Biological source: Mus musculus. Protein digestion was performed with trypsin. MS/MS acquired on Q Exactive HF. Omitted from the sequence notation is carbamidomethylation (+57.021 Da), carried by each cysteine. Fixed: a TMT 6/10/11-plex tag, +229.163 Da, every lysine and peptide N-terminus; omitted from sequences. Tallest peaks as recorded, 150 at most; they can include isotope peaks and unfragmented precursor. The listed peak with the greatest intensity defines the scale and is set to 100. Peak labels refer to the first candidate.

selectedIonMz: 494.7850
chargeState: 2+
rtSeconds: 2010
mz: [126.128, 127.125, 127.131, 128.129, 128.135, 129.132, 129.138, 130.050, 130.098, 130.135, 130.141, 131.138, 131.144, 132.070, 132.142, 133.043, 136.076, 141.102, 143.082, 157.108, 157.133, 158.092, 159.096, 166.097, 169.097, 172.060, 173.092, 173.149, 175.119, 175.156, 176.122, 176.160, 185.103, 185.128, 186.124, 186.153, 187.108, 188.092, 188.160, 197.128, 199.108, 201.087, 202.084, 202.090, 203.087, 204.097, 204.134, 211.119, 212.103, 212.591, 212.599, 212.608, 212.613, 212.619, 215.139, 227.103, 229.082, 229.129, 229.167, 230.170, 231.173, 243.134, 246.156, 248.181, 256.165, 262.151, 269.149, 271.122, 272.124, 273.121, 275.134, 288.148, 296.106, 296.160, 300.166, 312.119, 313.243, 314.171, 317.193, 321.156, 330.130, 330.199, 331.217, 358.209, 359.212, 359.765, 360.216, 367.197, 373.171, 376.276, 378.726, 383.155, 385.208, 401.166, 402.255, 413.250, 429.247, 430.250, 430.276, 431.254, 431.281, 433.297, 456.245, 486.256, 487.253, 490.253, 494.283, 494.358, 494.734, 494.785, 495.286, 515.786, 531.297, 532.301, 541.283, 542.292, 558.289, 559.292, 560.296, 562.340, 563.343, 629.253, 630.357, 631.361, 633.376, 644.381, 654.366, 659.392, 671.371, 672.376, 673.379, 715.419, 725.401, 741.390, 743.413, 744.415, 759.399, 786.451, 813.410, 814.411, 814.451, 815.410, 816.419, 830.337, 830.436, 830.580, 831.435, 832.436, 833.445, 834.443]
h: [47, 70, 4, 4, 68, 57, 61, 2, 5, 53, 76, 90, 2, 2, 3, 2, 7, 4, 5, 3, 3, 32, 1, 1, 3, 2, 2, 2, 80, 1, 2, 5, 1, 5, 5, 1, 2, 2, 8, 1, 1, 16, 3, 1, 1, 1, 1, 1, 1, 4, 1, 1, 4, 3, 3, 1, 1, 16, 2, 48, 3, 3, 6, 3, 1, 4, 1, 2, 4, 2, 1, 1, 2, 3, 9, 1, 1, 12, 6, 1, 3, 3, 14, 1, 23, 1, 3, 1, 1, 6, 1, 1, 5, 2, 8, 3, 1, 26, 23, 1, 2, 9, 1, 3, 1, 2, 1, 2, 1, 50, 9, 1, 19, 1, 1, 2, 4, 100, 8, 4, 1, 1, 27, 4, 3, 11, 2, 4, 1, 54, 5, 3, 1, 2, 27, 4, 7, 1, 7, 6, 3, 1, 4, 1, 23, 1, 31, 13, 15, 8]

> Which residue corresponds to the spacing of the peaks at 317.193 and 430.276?
The residue matching the gap of 113.083 is leucine or isoleucine (L/I), residue mass 113.084.

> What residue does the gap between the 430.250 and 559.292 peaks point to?
It works out to 129.042, which fits glutamate (E) (residue mass 129.043).

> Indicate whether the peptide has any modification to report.
No, nothing to report.

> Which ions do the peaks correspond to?
175.119 = y1, 246.156 = y2, 317.193 = y3, 430.276 = y4, 630.357 = y6, 359.212 = b1, 430.250 = b2, 559.292 = b3, 672.376 = b4, 743.413 = b5, 814.451 = b6, 157.108 = y1-H2O, 158.092 = y1-NH3, 229.129 = y2-NH3, 300.166 = y3-NH3, 413.250 = y4-NH3, 542.292 = y5-NH3, 541.283 = b3-H2O, 654.366 = b4-H2O, 725.401 = b5-H2O, 331.217 = a1, 402.255 = a2, 531.297 = a3, 644.381 = a4, 715.419 = a5, 786.451 = a6, 494.785 = parent^2, 143.082 = AA internal, 157.133 = LA-CO internal, 173.092 = AE-CO internal, 185.128 = LA internal, 201.087 = AE internal, 215.139 = EL-CO internal, 243.134 = EL internal, 256.165 = LAA internal, 296.160 = AEL-H2O internal, 314.171 = AEL internal, 385.208 = AELA internal, 230.170 = whole tag, 126.128 = reporter, 127.125 = reporter, 127.131 = reporter, 128.129 = reporter, 128.135 = reporter, 129.132 = reporter, 129.138 = reporter, 130.135 = reporter, 130.141 = reporter, 131.138 = reporter, 131.144 = reporter, 132.142 = reporter iso1, 159.096 = y1-NH3 iso1, 176.122 = y1 iso1, 202.090 = AE internal iso1, 231.173 = whole tag iso1, 360.216 = b1 iso1, 431.254 = b2 iso1, 431.281 = y4 iso1, 495.286 = parent^2 iso1, 532.301 = a3 iso1, 560.296 = b3 iso1, 631.361 = y6 iso1, 673.379 = b4 iso1, 744.415 = b5 iso1

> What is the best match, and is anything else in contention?
EAELAAR
Reliability: confident, 99%
Runners-up: none found

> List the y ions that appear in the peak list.
y1, y2, y3, y4 and y6.